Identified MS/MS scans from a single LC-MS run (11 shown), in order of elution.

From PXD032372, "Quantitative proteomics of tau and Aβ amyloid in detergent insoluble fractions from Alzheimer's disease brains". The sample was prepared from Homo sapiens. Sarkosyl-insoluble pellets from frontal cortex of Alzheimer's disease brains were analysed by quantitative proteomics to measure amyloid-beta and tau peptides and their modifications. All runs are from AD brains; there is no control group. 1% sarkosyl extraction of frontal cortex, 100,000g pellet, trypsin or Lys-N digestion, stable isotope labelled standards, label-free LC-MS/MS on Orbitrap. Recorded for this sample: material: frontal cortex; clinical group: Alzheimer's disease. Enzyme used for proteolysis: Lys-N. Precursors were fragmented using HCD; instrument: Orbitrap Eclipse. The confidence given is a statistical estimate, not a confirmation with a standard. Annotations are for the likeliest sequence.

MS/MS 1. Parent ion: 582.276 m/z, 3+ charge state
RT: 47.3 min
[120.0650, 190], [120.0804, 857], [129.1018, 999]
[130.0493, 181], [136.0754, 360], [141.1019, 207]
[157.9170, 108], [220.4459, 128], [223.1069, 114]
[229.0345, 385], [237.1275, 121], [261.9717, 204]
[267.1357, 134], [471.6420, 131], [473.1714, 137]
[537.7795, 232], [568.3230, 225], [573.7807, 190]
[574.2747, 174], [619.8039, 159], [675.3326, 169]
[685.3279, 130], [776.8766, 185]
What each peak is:
* 120.0650 = y1 +T
* 267.1357 = y2 +F
* 129.1018 = b2^2+ +KK
* 537.7795 = b9^2+
* 675.3326 = b11^2+ +M(ox)Q
* 120.0804 = immonium F
Top hit: KKQIQFADDM(ox)QEFT
Chance of being right: 90%
Mods: oxidation on M10
Species: Homo sapiens

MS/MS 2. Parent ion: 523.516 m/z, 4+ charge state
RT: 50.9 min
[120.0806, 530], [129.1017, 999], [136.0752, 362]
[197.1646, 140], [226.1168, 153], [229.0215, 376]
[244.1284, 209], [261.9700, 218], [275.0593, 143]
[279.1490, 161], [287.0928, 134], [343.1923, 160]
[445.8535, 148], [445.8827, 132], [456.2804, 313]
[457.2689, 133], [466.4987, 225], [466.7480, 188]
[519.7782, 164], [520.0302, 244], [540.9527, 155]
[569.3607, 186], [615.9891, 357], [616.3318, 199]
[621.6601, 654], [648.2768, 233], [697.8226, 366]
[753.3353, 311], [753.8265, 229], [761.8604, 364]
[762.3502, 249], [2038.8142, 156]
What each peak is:
* 648.2768 = y10^2+
* 697.8226 = y11^2+ +V
* 761.8604 = y12^2+ +Q
* 244.1284 = b2 +KD
* 343.1923 = b3 +V
* 456.2804 = b4 +L
* 569.3607 = b5 +L
* 762.3502 = y6-H2O
* 753.3353 = y12-NH3^2+
* 226.1168 = b2-H2O
* 136.0752 = immonium Y
Top hit: KDVLLQVDDERRNAEQY
Chance of being right: 90%
Mods: none
Species: Homo sapiens

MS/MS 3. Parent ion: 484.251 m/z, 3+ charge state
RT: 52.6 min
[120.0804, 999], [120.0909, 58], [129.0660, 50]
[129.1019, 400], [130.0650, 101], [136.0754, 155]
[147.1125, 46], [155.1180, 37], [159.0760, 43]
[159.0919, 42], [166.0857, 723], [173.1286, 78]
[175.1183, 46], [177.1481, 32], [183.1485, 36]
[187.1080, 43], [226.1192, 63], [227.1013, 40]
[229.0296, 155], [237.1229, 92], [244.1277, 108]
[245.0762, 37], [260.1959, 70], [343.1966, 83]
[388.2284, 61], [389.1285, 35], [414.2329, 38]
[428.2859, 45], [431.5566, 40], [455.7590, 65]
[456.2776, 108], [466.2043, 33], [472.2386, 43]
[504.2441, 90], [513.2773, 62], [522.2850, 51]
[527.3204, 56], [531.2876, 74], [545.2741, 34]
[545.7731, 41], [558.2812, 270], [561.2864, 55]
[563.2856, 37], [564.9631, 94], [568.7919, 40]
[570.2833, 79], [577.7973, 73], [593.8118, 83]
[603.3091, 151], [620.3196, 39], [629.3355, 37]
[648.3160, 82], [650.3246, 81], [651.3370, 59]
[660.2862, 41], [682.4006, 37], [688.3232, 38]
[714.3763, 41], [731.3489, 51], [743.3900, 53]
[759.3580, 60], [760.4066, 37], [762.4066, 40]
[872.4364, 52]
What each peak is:
* 166.0857 = y1 +F
* 237.1229 = y2 +A
* 244.1277 = b2 +KD
* 343.1966 = b3 +V
* 456.2776 = b4 +I
* 527.3204 = b5 +A
* 743.3900 = b7 +TD
* 558.2812 = b10^2+ +KED
* 545.7731 = y10-H2O^2+
* 226.1192 = b2-H2O
* 227.1013 = b2-NH3
* 428.2859 = a4
* 245.0762 = internal ED
* 472.2386 = internal KEDV
* 120.0804 = immonium F
Top hit: KDVIATDKEDVAF
Chance of being right: 99%
Mods: none
Species: Homo sapiens

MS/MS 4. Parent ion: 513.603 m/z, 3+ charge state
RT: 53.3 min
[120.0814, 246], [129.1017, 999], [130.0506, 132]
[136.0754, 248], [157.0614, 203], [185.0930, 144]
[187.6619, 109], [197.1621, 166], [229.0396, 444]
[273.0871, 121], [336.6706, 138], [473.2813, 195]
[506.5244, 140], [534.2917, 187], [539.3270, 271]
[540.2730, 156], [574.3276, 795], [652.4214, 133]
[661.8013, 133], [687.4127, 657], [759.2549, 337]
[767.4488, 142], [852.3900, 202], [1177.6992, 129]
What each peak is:
* 473.2813 = y4
* 574.3276 = y5 +T
* 687.4127 = y6 +L
* 534.2917 = b4
* 852.3900 = b7 +C(cam)SA
* 136.0754 = immonium Y
Top hit: KYLEC(cam)SALTQRGL
Chance of being right: 90%
Mods: carbamidomethylation on C5

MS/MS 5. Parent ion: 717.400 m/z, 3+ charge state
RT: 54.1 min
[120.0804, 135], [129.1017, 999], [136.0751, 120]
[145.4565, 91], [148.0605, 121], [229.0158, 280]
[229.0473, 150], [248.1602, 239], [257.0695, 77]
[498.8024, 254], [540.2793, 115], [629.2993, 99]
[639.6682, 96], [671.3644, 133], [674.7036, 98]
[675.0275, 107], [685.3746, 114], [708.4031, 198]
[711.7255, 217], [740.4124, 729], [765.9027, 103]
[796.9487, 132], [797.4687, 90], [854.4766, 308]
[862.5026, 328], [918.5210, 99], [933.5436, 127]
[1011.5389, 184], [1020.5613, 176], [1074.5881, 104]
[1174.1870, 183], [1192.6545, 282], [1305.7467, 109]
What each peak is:
* 498.8024 = y9^2+
* 740.4124 = y14^2+
* 796.9487 = y15^2+ +I
* 854.4766 = y16^2+ +D
* 918.5210 = y17^2+ +K
* 1011.5389 = y19^2+ +GE
* 674.7036 = y19^3+
* 671.3644 = b6
* 540.2793 = b5-H2O
* 711.7255 = parent-NH3^3+
Top hit: KGEKDIPGLTDTTVPRRLGP
Chance of being right: 90%
Mods: none
Species: Homo sapiens

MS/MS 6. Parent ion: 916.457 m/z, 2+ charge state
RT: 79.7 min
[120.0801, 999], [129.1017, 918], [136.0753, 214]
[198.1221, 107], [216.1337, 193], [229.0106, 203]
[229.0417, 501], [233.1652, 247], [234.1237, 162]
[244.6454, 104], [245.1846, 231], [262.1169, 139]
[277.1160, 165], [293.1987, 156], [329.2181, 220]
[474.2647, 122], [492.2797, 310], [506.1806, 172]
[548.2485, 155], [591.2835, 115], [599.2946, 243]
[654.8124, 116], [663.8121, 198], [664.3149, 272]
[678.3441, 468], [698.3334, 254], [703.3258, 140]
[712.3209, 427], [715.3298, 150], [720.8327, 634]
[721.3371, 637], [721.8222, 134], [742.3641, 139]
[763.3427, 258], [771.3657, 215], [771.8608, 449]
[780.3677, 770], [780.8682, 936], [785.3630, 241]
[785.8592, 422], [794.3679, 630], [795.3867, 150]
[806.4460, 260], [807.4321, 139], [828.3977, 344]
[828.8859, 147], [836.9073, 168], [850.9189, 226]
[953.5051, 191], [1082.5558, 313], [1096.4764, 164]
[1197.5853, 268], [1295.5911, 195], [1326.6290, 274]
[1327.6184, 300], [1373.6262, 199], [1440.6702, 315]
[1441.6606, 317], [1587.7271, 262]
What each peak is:
* 245.1846 = y2 +IL
* 216.1337 = b2 +KS
* 329.2181 = b3 +I
* 492.2797 = b4 +Y
* 678.3441 = b6 +GE
* 806.4460 = b7 +K
* 953.5051 = b8 +F
* 1082.5558 = b9 +E
* 1197.5853 = b10 +D
* 599.2946 = b10^2+
* 1326.6290 = b11 +E
* 663.8121 = b11^2+
* 1440.6702 = b12 +N
* 720.8327 = b12^2+
* 1587.7271 = b13 +F
* 794.3679 = b13^2+
* 850.9189 = b14^2+ +I
* 198.1221 = b2-H2O
* 474.2647 = b4-H2O
* 654.8124 = b11-H2O^2+
* 712.3209 = b12-NH3^2+
* 785.3630 = b13-H2O^2+
* 785.8592 = b13-NH3^2+
* 234.1237 = internal NF-CO
* 262.1169 = internal NF
* 277.1160 = internal FE
* 120.0801 = immonium F
* 136.0753 = immonium Y
* 664.3149 = b11^2+ iso1
* 721.3371 = b12^2+ iso1
Top hit: KSIYGEKFEDENFIL
Chance of being right: 99%
Mods: none
Species: Homo sapiens

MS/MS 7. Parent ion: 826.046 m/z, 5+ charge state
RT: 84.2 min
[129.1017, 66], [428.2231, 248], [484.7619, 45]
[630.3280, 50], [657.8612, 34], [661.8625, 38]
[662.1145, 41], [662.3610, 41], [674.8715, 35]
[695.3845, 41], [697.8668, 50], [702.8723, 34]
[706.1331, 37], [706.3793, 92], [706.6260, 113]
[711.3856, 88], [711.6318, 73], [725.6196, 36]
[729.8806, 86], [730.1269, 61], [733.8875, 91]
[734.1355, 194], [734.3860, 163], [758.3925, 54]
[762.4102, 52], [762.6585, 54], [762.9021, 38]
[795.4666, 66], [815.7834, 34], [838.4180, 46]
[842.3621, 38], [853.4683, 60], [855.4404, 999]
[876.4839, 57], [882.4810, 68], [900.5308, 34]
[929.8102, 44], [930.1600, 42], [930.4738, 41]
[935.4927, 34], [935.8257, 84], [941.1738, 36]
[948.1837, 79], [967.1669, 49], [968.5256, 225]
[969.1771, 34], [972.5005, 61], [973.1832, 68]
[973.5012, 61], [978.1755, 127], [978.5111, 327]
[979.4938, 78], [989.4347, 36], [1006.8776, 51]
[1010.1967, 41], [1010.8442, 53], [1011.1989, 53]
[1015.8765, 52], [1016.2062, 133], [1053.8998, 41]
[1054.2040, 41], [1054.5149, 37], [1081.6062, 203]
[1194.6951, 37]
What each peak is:
* 630.3280 = y5
* 758.3925 = y6 +Q
* 855.4404 = y7 +P
* 428.2231 = y7^2+
* 968.5256 = y8 +I
* 484.7619 = y8^2+
* 1081.6062 = y9 +I
* 1194.6951 = y10 +I
* 795.4666 = b14^2+
* 900.5308 = b16^2+ +PI
* 935.4927 = b25^3+
* 978.1755 = b26^3+ +Q
* 1015.8765 = b27^3+ +I
* 838.4180 = y7-NH3
* 935.8257 = b25^3+ iso1
* 978.5111 = b26^3+ iso1
* 1016.2062 = b27^3+ iso1
Top hit: KAGQVIRIIC(cam)ILSHPIKNTNDANSC(cam)QIIIPQNQVNR
Chance of being right: 90%
Mods: carbamidomethylation on C10 and carbamidomethylation on C25
Species: Homo sapiens

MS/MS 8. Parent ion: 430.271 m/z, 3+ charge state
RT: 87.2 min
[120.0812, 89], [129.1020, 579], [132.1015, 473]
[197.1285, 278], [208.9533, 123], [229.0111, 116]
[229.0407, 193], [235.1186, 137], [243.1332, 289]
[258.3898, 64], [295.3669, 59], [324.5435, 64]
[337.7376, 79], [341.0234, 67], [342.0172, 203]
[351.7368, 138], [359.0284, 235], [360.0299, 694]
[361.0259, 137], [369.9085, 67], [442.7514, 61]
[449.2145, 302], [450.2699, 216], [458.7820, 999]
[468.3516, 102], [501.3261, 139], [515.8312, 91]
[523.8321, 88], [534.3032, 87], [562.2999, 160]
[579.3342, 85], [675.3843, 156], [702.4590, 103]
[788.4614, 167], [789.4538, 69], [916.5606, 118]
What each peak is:
* 132.1015 = y1 +L
* 468.3516 = b4
* 702.4590 = b6 +PH
* 351.7368 = b6^2+
* 916.5606 = b8 +VD
* 458.7820 = b8^2+
* 243.1332 = y2-NH3
* 450.2699 = b8-NH3^2+
* 449.2145 = internal PHVD
* 562.2999 = internal PHVDI
Top hit: KLILPHVDIQL
Chance of being right: 90%
Mods: none
Species: Homo sapiens

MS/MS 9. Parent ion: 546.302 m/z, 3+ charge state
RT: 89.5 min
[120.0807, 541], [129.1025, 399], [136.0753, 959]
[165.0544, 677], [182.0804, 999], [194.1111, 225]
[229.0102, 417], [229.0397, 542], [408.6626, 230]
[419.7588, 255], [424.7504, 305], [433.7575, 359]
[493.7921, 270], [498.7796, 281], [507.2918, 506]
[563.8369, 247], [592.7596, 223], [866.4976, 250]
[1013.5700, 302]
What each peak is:
* 182.0804 = y1 +Y
* 866.4976 = b8
* 433.7575 = b8^2+
* 1013.5700 = b9 +F
* 507.2918 = b9^2+
* 563.8369 = b10^2+ +L
* 424.7504 = b8-H2O^2+
* 498.7796 = b9-NH3^2+
* 120.0807 = immonium F
* 136.0753 = immonium Y
Top hit: KSTLVHSLFLTDLY
Chance of being right: 90%
Mods: none
Species: Homo sapiens

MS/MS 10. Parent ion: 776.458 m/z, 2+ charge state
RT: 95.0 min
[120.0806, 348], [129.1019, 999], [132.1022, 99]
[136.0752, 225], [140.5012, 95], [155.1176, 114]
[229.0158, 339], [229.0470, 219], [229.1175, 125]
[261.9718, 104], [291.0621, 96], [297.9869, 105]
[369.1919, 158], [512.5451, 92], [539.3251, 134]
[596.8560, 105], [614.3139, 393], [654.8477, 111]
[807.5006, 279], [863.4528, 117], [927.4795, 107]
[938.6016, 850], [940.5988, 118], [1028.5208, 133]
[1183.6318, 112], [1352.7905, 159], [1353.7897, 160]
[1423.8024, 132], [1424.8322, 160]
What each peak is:
* 132.1022 = y1 +L
* 938.6016 = y8
* 1352.7905 = y12
* 1423.8024 = y13 +A
* 614.3139 = b6
* 596.8560 = b11^2+
* 229.1175 = y2-H2O
* 1353.7897 = y12 iso1
Top hit: KAAVEDPRVLLLDL
Chance of being right: 90%
Mods: none
Species: Homo sapiens

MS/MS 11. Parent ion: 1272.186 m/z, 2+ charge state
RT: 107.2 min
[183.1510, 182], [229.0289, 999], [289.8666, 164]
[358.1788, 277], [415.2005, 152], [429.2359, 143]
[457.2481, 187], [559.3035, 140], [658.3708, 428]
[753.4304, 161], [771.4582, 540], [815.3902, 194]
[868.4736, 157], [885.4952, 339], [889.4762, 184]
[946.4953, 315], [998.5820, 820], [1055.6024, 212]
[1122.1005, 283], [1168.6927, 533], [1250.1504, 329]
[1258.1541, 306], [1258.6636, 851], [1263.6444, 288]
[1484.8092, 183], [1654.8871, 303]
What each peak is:
* 889.4762 = y8
* 946.4953 = y9 +G
* 559.3035 = b5
* 658.3708 = b6 +V
* 771.4582 = b7 +I
* 885.4952 = b8 +N
* 998.5820 = b9 +I
* 1055.6024 = b10 +G
* 1168.6927 = b11 +I
* 1484.8092 = b15
* 1654.8871 = b17 +LG
* 868.4736 = b8-NH3
* 1263.6444 = parent-NH3^2+
* 358.1788 = internal PLM(ox)
* 415.2005 = internal GPLM(ox)
* 457.2481 = internal PLM(ox)V
Top hit: KTITDVINIGIGGSDLGPLM(ox)VTEAL
Chance of being right: 90%
Mods: oxidation on M20
Species: Homo sapiens